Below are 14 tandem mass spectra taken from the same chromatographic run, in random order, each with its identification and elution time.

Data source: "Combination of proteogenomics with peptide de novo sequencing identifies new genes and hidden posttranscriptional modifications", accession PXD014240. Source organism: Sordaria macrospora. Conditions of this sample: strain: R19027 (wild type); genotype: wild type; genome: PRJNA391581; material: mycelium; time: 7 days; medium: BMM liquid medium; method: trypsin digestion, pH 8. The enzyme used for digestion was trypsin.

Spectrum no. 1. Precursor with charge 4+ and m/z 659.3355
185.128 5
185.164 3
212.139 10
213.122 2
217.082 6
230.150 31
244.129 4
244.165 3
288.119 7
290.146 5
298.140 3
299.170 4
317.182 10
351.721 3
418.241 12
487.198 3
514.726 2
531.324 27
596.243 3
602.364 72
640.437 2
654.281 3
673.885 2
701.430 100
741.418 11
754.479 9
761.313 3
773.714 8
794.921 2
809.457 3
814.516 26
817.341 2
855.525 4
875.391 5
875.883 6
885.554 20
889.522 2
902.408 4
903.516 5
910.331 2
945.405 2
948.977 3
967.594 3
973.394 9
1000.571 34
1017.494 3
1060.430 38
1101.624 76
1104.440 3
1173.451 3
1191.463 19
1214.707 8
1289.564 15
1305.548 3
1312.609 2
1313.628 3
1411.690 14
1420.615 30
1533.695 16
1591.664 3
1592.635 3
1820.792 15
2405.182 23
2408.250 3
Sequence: TKSPSTHGSYQDMITDAIVALKDR [high, 99%]
Peak identities:
y6	701.430
y10	1101.624
y5	602.364
y9	1000.571
b2	230.150
b13	1420.615
y4	531.324
y7	814.516
y22	2405.182
y8	885.554
b14	1533.695
b17	1820.792
b12	1289.564
y3	418.241
b3	317.182
b2-H2O	212.139
y11	1214.707
int TDA	288.119
int TD	217.082
int AI	185.128
y2	290.146
b16 2+	875.391
b3-H2O	299.170
int KD	244.129
b2-NH3	213.122
y14 2+	794.921
Eluted at 61.8 min

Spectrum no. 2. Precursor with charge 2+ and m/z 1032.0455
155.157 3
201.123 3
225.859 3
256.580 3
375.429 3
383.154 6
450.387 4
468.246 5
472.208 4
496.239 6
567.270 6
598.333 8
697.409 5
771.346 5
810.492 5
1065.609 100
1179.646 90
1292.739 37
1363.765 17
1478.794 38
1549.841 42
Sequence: EVGDLADAINPGTLVYFIR [high, 99%]
Peak identities:
y9	1065.609
y10	1179.646
y14	1549.841
y13	1478.794
y11	1292.739
y12	1363.765
y4	598.333
b5-H2O	496.239
b6-H2O	567.270
b4-H2O	383.154
b8	771.346
y6	810.492
y5	697.409
a2	201.123
Eluted at 107.9 min

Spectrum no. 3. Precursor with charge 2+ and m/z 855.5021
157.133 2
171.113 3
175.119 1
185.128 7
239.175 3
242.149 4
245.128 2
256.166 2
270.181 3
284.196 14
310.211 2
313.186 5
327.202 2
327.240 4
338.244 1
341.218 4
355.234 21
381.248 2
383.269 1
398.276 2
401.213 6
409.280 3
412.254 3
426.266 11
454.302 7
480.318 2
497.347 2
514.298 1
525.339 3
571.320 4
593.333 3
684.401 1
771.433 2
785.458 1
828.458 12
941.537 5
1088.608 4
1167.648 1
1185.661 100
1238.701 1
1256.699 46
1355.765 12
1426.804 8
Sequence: ALVAVAPFIGSIGLPER [high, 99%]
Peak identities:
y11	1185.661
y12	1256.699
b4	355.234
b3	284.196
y8	828.458
y13	1355.765
y14	1426.804
b2	185.128
b5	454.302
y3	401.213
y9	941.537
y5	571.320
int VAVA	341.218
int AVA	242.149
a4	327.240
y10	1088.608
b6	525.339
y11 2+	593.333
int VA	171.113
int VAV	270.181
a2	157.133
y7	771.433
int IGLP	381.248
int PF	245.128
a6	497.347
y1	175.119
y6	684.401
y11-H2O	1167.648
y4	514.298
Eluted at 92.6 min

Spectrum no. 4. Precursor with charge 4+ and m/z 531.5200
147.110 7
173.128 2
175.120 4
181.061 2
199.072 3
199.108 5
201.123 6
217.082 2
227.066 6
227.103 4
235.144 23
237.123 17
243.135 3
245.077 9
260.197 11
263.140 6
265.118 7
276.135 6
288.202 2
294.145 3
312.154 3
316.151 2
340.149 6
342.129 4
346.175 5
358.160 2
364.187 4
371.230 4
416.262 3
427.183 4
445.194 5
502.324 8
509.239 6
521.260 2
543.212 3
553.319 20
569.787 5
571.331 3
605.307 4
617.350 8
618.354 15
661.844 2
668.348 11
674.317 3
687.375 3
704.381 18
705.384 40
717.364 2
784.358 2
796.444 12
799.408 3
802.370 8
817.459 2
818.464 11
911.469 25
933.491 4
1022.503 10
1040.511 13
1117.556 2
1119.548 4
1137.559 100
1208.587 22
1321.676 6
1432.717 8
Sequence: YVTYFQLAPEDKDHQLR [high, 99%]
Peak identities:
y9	1137.559
y7	911.469
a2	235.144
y10	1208.587
y4	553.319
int TY-CO	237.123
y8	1040.511
y6	796.444
y5	668.348
y8-H2O	1022.503
int ED	245.077
y12-NH3	1432.717
b6	802.370
int TY	265.118
int FQ	276.135
int ED-H2O	227.066
y11	1321.676
b2	263.140
b4-H2O	509.239
int VT	201.123
int PE-CO	199.108
b3-H2O	346.175
y9-H2O	1119.548
y1	175.120
int PE	227.103
b3	364.187
int PED	342.129
y3	416.262
b5	674.317
int ED-CO	217.082
b6-H2O	784.358
y2	288.202
int VT-CO	173.128
Eluted at 45.9 min

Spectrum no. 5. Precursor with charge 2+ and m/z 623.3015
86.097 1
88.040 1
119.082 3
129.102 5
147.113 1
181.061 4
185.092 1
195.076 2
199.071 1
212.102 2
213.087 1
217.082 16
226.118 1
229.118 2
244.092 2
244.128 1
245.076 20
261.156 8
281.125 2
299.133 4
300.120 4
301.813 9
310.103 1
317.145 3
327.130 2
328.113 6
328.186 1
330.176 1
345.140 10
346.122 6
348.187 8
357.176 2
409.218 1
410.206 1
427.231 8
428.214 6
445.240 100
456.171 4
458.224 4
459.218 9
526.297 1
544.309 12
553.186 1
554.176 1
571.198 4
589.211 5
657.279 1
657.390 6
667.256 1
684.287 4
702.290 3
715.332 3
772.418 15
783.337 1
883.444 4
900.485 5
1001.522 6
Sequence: DETQDLVPSNK [high, 99%]
Peak identities:
y4	445.240
b2	245.076
a2	217.082
y7	772.418
y5	544.309
int TQD	345.140
y2	261.156
y3	348.187
y4-H2O	427.231
y4-NH3	428.214
b3-H2O	328.113
y6	657.390
y9	1001.522
b3	346.122
b5	589.211
y8	900.485
y1-H2O	129.102
b6-H2O	684.287
y8-NH3	883.444
int PSN	299.133
b4-H2O	456.171
b5-H2O	571.198
int TQDL	458.224
b6	702.290
int PSN-H2O	281.125
int TQD-H2O	327.130
int QD	244.092
int QDL	357.176
int DL	229.118
y3-H2O	330.176
int DLV	328.186
y2-NH3	244.128
a1	88.040
L/I immonium	86.097
int PS	185.092
y1	147.113
y5-H2O	526.297
Eluted at 27.5 min

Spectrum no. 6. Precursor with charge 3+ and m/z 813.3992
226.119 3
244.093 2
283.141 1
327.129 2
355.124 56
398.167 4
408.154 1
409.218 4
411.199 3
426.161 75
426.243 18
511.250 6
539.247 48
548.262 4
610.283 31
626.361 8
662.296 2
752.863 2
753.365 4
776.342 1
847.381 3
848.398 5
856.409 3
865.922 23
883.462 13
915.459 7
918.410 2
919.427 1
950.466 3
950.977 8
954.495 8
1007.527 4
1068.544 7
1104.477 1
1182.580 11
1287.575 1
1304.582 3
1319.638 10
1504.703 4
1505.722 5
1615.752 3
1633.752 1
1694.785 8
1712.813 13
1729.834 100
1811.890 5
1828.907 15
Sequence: (pyro)-QDQALAVPQGQHNNAAGESLPGPR [high, 99%]
Peak identities:
y17	1729.834
b4	426.161
b3	355.124
b5	539.247
b6	610.283
y4	426.243
y18	1828.907
y17-NH3	1712.813
y9	883.462
y12	1182.580
y13	1319.638
y10	954.495
y6	626.361
y11	1068.544
a5	511.250
y18-NH3	1811.890
y4-NH3	409.218
a4	398.167
y15	1504.703
int PQGQ	411.199
y17-H2O 2+	856.409
int PQ	226.119
y19 2+	950.466
y16-NH3	1615.752
int DQ	244.093
int PQGQHN	662.296
y15 2+	752.863
a3	327.129
b4-H2O	408.154
int PQG	283.141
Eluted at 49.0 min

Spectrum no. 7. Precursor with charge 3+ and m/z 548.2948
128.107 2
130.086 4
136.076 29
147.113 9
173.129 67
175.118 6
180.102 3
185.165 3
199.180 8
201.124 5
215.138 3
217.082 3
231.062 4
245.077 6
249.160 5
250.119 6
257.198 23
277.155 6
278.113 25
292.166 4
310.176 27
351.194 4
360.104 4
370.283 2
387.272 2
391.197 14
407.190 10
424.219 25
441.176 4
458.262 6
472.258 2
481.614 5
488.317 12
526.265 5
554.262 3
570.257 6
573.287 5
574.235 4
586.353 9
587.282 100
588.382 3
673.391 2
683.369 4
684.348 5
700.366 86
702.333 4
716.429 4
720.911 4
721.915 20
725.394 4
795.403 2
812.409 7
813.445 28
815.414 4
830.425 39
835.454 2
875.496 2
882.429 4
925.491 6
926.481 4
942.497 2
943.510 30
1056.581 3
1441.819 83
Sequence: KKLTDDELIYNYK [high, 99%]
Peak identities:
y4	587.282
y5	700.366
b7	830.425
b8	943.510
Y immonium	136.076
y6	813.445
y2	310.176
int YN	278.113
y3	424.219
b2	257.198
int IYN	391.197
y3-NH3	407.190
y1	147.113
b5	586.353
b7-H2O	812.409
int YN-CO	250.119
int KLTD	458.262
int DE	245.077
b8-H2O	925.491
int IY	277.155
y4-NH3	570.257
int IY-CO	249.160
b6-NH3	684.348
y1-NH3	130.086
int DDE	360.104
b6-H2O	683.369
y2-H2O	292.166
int DD	231.062
int YNY	441.176
b8-NH3	926.481
b6 2+	351.194
int LT	215.138
int TD	217.082
int IYNY	554.262
b9	1056.581
b3	370.283
y7	942.497
b8 2+	472.258
Eluted at 29.5 min

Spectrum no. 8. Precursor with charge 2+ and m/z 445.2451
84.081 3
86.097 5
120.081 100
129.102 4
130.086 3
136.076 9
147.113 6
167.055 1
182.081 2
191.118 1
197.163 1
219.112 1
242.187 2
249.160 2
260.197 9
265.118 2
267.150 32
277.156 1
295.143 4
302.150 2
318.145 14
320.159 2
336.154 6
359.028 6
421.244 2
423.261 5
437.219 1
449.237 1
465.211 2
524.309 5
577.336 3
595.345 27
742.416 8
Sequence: FFATYLK [high, 99%]
Peak identities:
F immonium	120.081
a2	267.150
y5	595.345
int ATY-H2O	318.145
Y immonium	136.076
y2	260.197
y6	742.416
y1	147.113
int ATY	336.154
y4	524.309
L/I immonium	86.097
y3	423.261
y1-H2O	129.102
b2	295.143
K-NH3 immonium	84.081
y5-H2O	577.336
y1-NH3	130.086
int TY	265.118
int FAT	320.159
int YL-CO	249.160
y2-H2O	242.187
int FAT-H2O	302.150
int FA	219.112
int ATYL	449.237
int FA-CO	191.118
int YL	277.156
Eluted at 45.3 min

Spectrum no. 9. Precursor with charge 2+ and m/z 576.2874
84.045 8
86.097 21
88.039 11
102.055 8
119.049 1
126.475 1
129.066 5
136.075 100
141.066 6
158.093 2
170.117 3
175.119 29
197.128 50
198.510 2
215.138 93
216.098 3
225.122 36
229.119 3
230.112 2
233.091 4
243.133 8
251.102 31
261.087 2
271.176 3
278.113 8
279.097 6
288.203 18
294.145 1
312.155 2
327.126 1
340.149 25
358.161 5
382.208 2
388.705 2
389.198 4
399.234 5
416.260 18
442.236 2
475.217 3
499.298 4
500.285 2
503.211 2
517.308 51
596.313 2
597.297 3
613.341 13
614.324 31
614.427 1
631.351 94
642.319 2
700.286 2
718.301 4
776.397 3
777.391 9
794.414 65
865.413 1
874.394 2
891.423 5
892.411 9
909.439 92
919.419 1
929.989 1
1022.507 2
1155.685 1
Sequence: ELDYNTQLR [high, 99%]
Peak identities:
Y immonium	136.075
y5	631.351
a2	215.138
y7	909.439
y6	794.414
y4	517.308
b2-H2O	225.122
y5-NH3	614.324
int DY-CO	251.102
y1	175.119
b3-H2O	340.149
L/I immonium	86.097
y2	288.203
y3	416.260
y5-H2O	613.341
D immonium	88.039
y6-NH3	777.391
y7-NH3	892.411
E-H2O immonium	84.045
a1	102.055
b2	243.133
int YN	278.113
int DY	279.097
b3	358.161
y3-NH3	399.234
y7-H2O	891.423
y6-NH3 2+	389.198
y4-H2O	499.298
b6-H2O	718.301
int LD	229.119
y2-NH3	271.176
y6-H2O	776.397
int NT	216.098
y1-NH3	158.093
y6-H2O 2+	388.705
b4-H2O	503.211
int TQ	230.112
y4-NH3	500.285
Eluted at 31.0 min

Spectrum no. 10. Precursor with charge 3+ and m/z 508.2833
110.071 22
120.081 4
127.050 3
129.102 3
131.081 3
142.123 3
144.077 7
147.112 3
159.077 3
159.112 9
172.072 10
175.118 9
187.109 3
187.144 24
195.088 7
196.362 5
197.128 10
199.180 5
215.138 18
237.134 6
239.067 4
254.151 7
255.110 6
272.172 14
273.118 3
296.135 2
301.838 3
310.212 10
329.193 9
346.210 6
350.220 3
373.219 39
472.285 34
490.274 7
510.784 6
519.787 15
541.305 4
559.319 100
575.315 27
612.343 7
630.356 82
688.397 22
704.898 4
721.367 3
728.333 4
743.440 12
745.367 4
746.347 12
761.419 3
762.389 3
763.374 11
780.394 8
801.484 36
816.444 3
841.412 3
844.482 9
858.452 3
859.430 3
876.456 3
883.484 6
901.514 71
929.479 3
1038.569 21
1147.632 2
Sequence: NGTIVHGTIASVTPR [high, 99%]
Peak identities:
y5	559.319
y6	630.356
y9	901.514
y3	373.219
y4	472.285
H immonium	110.071
y10	1038.569
y10 2+	519.787
y2	272.172
y7	743.440
b8-NH3	763.374
b2	172.072
int SV-CO	159.112
y8	844.482
y1	175.118
b8	780.394
y6-H2O	612.343
a2	144.077
int HG	195.088
y9-H2O	883.484
y10-H2O 2+	510.784
b3-H2O	255.110
int VH	237.134
y5-H2O	541.305
y14 2+	704.898
b8-H2O	762.389
b9-NH3	876.456
int IVH	350.220
int GT-CO	131.081
int GT	159.077
b3	273.118
int SV	187.109
int HGT	296.135
Apparently also in the isolation window: ITLITQAQK [z=2] - y1 147.112, b2 215.138, y3 346.210, y5 575.315, y6 688.397, y7 801.484
Eluted at 29.3 min

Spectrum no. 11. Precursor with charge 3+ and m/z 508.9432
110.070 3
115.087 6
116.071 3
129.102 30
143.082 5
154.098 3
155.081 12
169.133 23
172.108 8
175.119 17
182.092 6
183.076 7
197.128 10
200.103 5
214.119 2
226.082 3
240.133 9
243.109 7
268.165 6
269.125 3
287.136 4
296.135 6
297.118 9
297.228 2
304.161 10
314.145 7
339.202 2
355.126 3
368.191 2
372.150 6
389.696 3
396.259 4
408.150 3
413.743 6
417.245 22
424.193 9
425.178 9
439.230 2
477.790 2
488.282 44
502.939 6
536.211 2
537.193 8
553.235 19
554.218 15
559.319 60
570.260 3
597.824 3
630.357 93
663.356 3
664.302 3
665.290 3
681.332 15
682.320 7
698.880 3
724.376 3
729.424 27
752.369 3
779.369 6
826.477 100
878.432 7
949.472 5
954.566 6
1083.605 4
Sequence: QANQEKPVAAAIER [high, 99%]
Peak identities:
y8	826.477
y6	630.357
y5	559.319
y4	488.282
y7	729.424
int PV-CO	169.133
y3	417.245
b5-H2O	553.235
y1	175.119
b5-NH3	554.218
b6-H2O	681.332
int PV	197.128
y2	304.161
b4-H2O	424.193
b4-NH3	425.178
b3-NH3	297.118
a2	172.108
b3	314.145
int NQ	243.109
b6-NH3	682.320
b8-NH3	878.432
b2-NH3	183.076
b2-H2O	182.092
y8 2+	413.743
y9	954.566
int AA-CO	115.087
parent-H2O 3+	502.939
b7-NH3	779.369
b3-H2O	296.135
int NQE	372.150
int PVA	268.165
b2	200.103
b9-NH3	949.472
int AA	143.082
int KPVA	396.259
y2-NH3	287.136
y10	1083.605
b7-H2O 2+	389.696
y13 2+	698.880
y11-NH3 2+	597.824
y12 2+	663.356
y9 2+	477.790
int PVAA	339.202
int AAA	214.119
b8-H2O 2+	439.230
Eluted at 14.0 min

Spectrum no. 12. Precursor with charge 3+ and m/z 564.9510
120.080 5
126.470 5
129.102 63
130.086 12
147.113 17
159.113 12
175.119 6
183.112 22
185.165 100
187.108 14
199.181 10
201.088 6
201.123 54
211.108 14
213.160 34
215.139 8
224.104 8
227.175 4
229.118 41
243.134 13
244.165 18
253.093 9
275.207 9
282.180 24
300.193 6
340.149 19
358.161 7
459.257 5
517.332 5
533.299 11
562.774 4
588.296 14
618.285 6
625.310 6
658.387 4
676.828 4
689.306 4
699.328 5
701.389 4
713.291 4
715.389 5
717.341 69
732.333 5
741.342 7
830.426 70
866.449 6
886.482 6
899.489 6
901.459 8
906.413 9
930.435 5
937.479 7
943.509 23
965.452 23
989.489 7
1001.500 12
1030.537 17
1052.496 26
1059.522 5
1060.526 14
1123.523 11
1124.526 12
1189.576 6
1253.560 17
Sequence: LVEVEASGEM(ox)DELKK [high, 99%]
Peak identities:
a2	185.165
y1-H2O	129.102
b2	213.160
y9	1052.496
y8	965.452
int EVE-H2O	340.149
y1	147.113
y1-NH3	130.086
y10 M+1	1124.526
y10	1123.523
y2	275.207
y8-CH4SO	901.459
int EVE	358.161
y11-NH3 2+	618.285
y4	517.332
y13-NH3 2+	732.333
Apparently also in the isolation window: VSIIEESQPK [z=2] - b2 187.108, y2 244.165, b3 300.193, y4 459.257, y5 588.296, y6 717.341, y7 830.426, y8 943.509, y9 1030.537
Eluted at 26.6 min

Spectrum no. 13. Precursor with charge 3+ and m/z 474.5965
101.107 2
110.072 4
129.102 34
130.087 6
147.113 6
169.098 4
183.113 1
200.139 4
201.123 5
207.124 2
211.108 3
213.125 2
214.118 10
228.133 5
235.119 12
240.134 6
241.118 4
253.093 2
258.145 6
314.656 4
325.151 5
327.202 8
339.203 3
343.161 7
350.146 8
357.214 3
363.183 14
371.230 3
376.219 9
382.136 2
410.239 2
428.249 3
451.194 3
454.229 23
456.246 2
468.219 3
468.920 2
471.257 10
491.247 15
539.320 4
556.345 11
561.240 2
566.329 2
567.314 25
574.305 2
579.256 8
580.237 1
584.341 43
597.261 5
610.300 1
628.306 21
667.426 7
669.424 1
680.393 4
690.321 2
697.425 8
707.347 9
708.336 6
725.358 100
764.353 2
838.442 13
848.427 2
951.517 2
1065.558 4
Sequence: KEVNILPHDTQK [high, 99%]
Peak identities:
y6	725.358
b5	584.341
y1-H2O	129.102
b5-NH3	567.314
b4-NH3	454.229
y5	628.306
y4	491.247
y6 2+	363.183
y7	838.442
int PH	235.119
a5	556.345
b4	471.257
int VN	214.118
y3	376.219
y6-H2O	707.347
int PHD	350.146
int VNI	327.202
int PHDTQ	579.256
b6	697.425
int EVN	343.161
y1	147.113
y1-NH3	130.087
b2	258.145
b2-H2O	240.134
y6-NH3	708.336
int NI	228.133
int EVN-H2O	325.151
y5 2+	314.656
b6-NH3	680.393
H immonium	110.072
int NI-CO	200.139
b2-NH3	241.118
b3	357.214
int PHDT	451.194
b3-H2O	339.203
a1	101.107
int EVNI	456.246
parent-NH3 3+	468.920
b10 2+	574.305
int HD	253.093
b5-H2O	566.329
int PH-CO	207.124
y5-H2O	610.300
Eluted at 11.3 min

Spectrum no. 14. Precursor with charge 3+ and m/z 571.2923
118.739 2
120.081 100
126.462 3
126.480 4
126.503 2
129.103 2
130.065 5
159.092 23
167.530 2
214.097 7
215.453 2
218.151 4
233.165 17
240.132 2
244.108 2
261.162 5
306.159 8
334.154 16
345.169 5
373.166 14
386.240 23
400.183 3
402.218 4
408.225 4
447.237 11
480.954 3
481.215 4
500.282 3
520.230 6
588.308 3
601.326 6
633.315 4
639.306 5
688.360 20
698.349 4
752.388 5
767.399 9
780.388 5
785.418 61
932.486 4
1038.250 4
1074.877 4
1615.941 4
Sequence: LFWWFFPSTNPAAK [high, 99%]
Peak identities:
F immonium	120.081
y8	785.418
y4	386.240
W immonium	159.092
y7	688.360
a2	233.165
int FW	334.154
int WW	373.166
b3	447.237
y8-H2O	767.399
int FW-CO	306.159
y6	601.326
b2	261.162
int WW-CO	345.169
b5	780.388
a5	752.388
b4	633.315
y9	932.486
y2	218.151
int PSTN	400.183
y5	500.282
int PAA	240.132
y1-H2O	129.103
Eluted at 102.5 min